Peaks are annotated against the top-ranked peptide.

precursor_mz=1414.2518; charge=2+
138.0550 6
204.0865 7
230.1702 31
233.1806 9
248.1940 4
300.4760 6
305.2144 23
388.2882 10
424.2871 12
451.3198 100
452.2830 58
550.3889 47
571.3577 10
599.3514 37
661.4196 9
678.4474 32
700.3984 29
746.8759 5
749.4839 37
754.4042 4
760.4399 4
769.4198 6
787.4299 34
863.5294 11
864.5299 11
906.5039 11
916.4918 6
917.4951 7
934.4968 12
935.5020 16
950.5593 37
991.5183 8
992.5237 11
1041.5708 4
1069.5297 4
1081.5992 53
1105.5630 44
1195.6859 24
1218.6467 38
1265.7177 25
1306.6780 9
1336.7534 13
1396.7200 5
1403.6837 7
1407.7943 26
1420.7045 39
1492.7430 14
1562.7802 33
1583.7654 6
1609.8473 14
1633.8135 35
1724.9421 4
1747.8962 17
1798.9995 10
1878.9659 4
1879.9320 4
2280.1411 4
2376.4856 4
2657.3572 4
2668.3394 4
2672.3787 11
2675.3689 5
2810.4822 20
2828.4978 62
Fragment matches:
451.3198 y1
550.3889 y2
678.4474 y3
749.4839 y4
863.5294 y5
950.5593 y6
1081.5992 y7
1265.7177 y9
1336.7534 y10
1407.7943 y11
1609.8473 y13
452.2830 b1
599.3514 b2
700.3984 b3
787.4299 b4
934.4968 b5
991.5183 b6
1105.5630 b7
1218.6467 b8
1420.7045 b10
1562.7802 b12
1633.8135 b13
661.4196 y3-NH3
769.4198 b4-H2O
916.4918 b5-H2O
1403.6837 b10-NH3
424.2871 a1
571.3577 a2
906.5039 a5
305.2144 intact tag
864.5299 y5 13C
Candidate: [+304.2071]-FFTSFGNLSN[+0.9840]AAAIMSNAQVK[+304.2071] - good, 95%
Modified residues: a TMTpro tag on the N-terminus, deamidation on N10 and a TMTpro tag on K21; Formula: C115[13C]14H201N27[15N]4O37S; Intensity explained: 72%; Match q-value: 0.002; Residues whose order the peaks leave open: S9-N10

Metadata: Source species: Python bivittatus. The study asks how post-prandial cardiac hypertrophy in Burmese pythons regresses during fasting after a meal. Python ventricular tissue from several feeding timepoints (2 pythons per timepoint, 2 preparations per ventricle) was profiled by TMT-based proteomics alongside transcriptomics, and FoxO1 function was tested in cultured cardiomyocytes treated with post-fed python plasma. Conditions of this sample: material: heart ventricle tissue; mixed: pooled feeding timepoints (TMT multiplex). The proteins were cleaved with trypsin. Instrument | Q Exactive HF-X. Peaks come from MaxQuant's processed lists, in which most multiply charged fragments are given as 1+.